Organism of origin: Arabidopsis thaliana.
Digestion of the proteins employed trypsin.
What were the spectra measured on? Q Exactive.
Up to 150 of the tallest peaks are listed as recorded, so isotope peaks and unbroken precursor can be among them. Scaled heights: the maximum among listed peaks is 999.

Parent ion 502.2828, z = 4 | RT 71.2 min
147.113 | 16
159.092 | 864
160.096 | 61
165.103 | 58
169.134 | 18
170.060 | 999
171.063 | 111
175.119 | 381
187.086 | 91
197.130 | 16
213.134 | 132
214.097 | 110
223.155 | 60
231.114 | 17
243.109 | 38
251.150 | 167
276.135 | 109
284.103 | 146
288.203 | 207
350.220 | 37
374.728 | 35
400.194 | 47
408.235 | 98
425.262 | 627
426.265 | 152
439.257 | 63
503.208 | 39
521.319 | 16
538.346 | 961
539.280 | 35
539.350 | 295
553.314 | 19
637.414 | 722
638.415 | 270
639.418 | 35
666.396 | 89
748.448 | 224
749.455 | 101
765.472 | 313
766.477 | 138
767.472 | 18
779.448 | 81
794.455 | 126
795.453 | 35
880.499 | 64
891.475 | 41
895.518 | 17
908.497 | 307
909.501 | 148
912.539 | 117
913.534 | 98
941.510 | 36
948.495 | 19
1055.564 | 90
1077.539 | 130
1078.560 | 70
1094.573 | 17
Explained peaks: 175.119 -> y1+ +R | 288.203 -> y2+ +L | 425.262 -> y3+ +H | 213.134 -> y3++ | 538.346 -> y4+ +L | 637.414 -> y5+ +V | 765.472 -> y6+ +Q | 912.539 -> y7+ +F | 1094.573 -> b9+ | 408.235 -> y3-NH3+ | 521.319 -> y4-NH3+ | 748.448 -> y6-NH3+ | 374.728 -> y6-NH3++ | 895.518 -> y7-NH3+ | 284.103 -> b2-NH3+ | 1077.539 -> b9-NH3+ | 539.280 -> b9-NH3++ | 169.134 -> internal PV-CO | 197.130 -> internal PV | 223.155 -> internal LH-CO | 243.109 -> internal NQ | 251.150 -> internal LH | 276.135 -> internal FQ | 350.220 -> internal VLH | 159.092 -> Imm-W | 160.096 -> Imm-W 13C | 426.265 -> y3+ 13C | 539.350 -> y4+ 13C | 638.415 -> y5+ 13C | 639.418 -> y5+ 13C2 | 749.455 -> y6-NH3+ 13C | 766.477 -> y6+ 13C
Sequence: WNQIRPVAEFQVLHLR
Conf.: 90%
Modifications: none; Calculated mass: 2005.1010 Da; Error: +0.5 ppm; Matched intensity: 70%; Bond coverage: 7 of 15; Measured neutral mass: 2005.102 Da